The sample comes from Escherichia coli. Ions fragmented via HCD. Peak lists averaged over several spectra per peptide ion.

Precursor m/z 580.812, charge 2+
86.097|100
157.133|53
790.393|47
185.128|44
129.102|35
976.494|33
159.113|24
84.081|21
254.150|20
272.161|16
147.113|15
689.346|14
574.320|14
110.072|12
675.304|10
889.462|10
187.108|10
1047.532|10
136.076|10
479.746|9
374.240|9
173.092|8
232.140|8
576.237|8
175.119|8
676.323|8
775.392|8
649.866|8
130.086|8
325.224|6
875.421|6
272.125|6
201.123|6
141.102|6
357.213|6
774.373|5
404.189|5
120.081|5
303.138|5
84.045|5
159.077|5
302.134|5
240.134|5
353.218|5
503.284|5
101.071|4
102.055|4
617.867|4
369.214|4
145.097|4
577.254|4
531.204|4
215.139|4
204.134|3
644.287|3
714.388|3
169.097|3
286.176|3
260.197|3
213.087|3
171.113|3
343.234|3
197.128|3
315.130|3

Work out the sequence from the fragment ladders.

The precursor sits at m/z 580.812 with charge 2+, so the neutral mass is 1159.609 Da.

Take water plus a proton (19.018) as the start and read the y series from the C-terminus:
y1 147.113: +128.095 = K
y2 260.197: +113.084 = L/I
y3 374.240: +114.043 = N
y4 503.284: +129.044 = E
y5 574.320: +71.036 = A
y6 689.346: +115.026 = D
y7 790.393: +101.047 = T
y8 889.462: +99.069 = V
y9 976.494: +87.032 = S
y10 1047.532: +71.038 = A
The gap from the last y ion to the whole peptide (MH+) is 113.08, which corresponds to L/I

b series from the N-terminal end, starting value H+ (1.007):
b2 185.128: +184.121 = a gap that fits A + L/I (order open)
b3 272.161: +87.033 = S

Match = LASVTDAENIK, mass (calc.) = 1159.608 Da. The steps do not tell L from I, so the letters chosen there are not shown by the ladders.

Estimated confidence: 0.99
What each peak is: 84.045 is imm. E-H2O; 84.081 is imm. K-NH3; 86.097 is imm. L/I; 102.055 is imm. E; 129.102 is y1-H2O; 130.086 is y1-NH3; 147.113 is y1; 157.133 is a2; 159.077 is int(AS); 159.113 is int(SV-CO); 169.097 is int(SV-H2O); 185.128 is b2; 187.108 is int(SV); 201.123 is int(VT); 254.150 is b3-H2O; 260.197 is y2; 272.161 is b3; 315.130 is int(AEN); 353.218 is b4-H2O; 357.213 is y3-NH3; 374.240 is y3; 479.746 is y9-H2O^2; 503.284 is y4; 574.320 is y5; 689.346 is y6; 790.393 is y7; 889.462 is y8; 976.494 is y9; 1047.532 is y10